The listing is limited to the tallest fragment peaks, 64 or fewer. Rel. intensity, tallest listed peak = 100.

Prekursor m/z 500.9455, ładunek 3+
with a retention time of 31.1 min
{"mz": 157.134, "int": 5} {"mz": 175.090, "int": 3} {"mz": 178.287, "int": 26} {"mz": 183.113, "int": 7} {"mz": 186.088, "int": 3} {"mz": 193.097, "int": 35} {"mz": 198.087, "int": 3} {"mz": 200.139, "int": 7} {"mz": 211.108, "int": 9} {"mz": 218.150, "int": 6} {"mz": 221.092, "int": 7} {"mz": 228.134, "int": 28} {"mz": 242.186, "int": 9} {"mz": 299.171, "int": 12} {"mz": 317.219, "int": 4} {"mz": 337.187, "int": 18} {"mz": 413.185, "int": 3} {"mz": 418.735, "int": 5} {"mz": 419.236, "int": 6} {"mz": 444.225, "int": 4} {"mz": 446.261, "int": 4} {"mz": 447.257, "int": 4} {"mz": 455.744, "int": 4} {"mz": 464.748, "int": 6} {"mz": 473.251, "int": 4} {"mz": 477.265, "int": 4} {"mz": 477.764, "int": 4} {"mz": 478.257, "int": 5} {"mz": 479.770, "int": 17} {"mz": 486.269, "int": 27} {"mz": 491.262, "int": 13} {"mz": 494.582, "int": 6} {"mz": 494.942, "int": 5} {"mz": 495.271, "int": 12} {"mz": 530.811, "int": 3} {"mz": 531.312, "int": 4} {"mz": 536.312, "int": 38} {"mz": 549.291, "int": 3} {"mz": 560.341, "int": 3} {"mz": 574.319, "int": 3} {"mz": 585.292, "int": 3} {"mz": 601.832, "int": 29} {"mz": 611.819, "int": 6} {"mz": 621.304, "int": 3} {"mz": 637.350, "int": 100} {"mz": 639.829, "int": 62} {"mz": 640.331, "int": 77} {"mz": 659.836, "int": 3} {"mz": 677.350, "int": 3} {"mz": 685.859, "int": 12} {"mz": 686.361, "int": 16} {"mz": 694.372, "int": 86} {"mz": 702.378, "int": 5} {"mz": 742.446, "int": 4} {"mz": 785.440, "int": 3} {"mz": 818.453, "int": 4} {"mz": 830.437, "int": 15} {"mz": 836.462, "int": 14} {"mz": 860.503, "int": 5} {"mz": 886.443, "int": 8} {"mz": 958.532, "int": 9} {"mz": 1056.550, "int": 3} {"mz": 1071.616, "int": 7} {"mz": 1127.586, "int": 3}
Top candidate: INAMLKQQQEVAK (prob. 0.99)
Modified residues: none; Elemental formula: C64H113N19O20S; Calculated monoisotopic mass: 1499.8130 Da; Backbone bonds with an ion: 11 of 12; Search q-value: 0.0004; Protein: DNA-directed RNA polymerase subunit beta (rpoB, P0A8V4); Residues: 1128-1140; Protein's organism: Escherichia coli; Order taken from the database: A12-K13
Peaks accounted for: 186.088 [internal NA] | 200.139 [a_2] | 211.108 [b_2-NH3] | 218.150 [y_2] | 228.134 [b_2] | 242.186 [internal LK] | 299.171 [b_3] | 317.219 [y_3] | 413.185 [b_4-NH3] | 446.261 [y_4] | 455.744 [b_8-NH3++] | 479.770 [y_8++] | 494.942 [precursor-H2O+++] | 495.271 [precursor-NH3+++] | 536.312 [y_9++] | 574.319 [y_5] | 601.832 [y_10++] | 637.350 [y_11++] | 685.859 [y_12-NH3++] | 686.361 [y_12-NH3++ M+1] | 694.372 [y_12++] | 702.378 [y_6] | 830.437 [y_7] | 958.532 [y_8] | 1071.616 [y_9]

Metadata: Sample source (organism): Escherichia coli. The protease here was trypsin. These spectra were measured on Orbitrap Fusion Lumos.